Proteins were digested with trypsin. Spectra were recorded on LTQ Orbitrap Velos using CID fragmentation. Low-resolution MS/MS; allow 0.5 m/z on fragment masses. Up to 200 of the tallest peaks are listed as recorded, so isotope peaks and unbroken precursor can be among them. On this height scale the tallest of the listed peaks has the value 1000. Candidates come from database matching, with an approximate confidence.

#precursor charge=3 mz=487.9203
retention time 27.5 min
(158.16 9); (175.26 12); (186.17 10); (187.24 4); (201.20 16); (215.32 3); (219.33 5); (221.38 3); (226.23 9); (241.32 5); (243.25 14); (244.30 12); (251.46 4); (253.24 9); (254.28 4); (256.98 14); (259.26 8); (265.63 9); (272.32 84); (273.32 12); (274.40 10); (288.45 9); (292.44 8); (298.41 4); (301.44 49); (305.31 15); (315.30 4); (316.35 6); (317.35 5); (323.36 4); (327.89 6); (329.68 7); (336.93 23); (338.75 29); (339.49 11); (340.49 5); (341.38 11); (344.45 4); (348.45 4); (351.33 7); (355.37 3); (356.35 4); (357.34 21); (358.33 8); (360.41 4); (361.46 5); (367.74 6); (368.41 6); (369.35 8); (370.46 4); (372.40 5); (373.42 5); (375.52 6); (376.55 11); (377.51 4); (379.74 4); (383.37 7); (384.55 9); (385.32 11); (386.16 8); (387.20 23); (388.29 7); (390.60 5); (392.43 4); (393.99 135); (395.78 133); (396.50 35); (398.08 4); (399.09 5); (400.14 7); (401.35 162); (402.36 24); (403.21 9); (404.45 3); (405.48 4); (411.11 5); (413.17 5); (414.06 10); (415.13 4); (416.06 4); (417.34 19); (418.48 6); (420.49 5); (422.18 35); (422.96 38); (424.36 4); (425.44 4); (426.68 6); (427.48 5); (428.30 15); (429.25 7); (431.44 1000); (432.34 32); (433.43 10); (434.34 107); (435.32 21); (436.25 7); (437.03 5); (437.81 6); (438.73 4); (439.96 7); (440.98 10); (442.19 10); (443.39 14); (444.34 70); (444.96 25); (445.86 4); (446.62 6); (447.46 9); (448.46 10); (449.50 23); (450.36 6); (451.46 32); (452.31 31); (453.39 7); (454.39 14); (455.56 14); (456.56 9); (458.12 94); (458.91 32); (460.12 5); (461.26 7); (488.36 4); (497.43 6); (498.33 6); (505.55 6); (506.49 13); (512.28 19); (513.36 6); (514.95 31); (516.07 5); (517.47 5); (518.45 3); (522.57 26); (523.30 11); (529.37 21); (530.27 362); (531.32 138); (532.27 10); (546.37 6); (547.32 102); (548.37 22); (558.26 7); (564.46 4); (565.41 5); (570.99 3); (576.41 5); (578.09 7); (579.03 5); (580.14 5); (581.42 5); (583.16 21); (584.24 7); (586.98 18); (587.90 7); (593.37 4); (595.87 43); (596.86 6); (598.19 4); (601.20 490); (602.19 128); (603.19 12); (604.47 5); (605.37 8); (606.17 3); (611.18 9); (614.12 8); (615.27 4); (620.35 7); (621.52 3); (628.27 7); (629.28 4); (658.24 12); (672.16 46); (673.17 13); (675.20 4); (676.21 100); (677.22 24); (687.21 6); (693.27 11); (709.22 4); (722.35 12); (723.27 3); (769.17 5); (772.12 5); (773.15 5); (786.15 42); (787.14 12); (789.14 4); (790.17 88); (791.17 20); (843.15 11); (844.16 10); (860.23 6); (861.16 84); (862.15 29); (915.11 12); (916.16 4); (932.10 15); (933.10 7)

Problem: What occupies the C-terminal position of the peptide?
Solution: Arginine [R].

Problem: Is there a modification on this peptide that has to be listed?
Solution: Yes, the peptide has an iTRAQ 8-plex tag on the N-terminus.

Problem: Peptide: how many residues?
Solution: 10 residues in total.

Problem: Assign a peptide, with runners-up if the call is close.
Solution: (+304.21)-EIENAAEEPR (0.99)

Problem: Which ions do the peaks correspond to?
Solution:
- 431.44: b5++
- 601.20: y5+
- 530.27: y4+
- 401.35: y3+
- 393.99: y7++
- 395.78: b4++
- 602.19: y5+ M+1
- 434.34: b1+
- 547.32: b2+
- 676.21: b3+
- 458.12: y8++
- 790.17: b4+
- 861.16: b5+
- 272.32: y2+
- 672.16: y6+
- 595.87: b8++
- 786.15: y7+
- 422.18: b5-H2O++
- 514.95: y9++
- 862.15: b5+ M+1
- 402.36: y3+ M+1
- 677.22: b3+ M+1
- 336.93: y6++
- 548.37: b2+ M+1
- 435.32: b1+ M+1
- 583.16: y5-H2O+
- 791.17: b4+ M+1
- 673.17: y6+ M+1
- 787.14: y7+ M+1
- 584.24: y5-H2O+ M+1

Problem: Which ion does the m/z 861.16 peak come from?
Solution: The peak at m/z 861.16 is assigned to b5+, which represents the first 5 residues (EIENA), charge 1+.

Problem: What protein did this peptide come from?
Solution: Ubiquitin carboxyl-terminal hydrolase 47 (Usp47, F1MAA1, Rattus norvegicus), residues 13 to 22.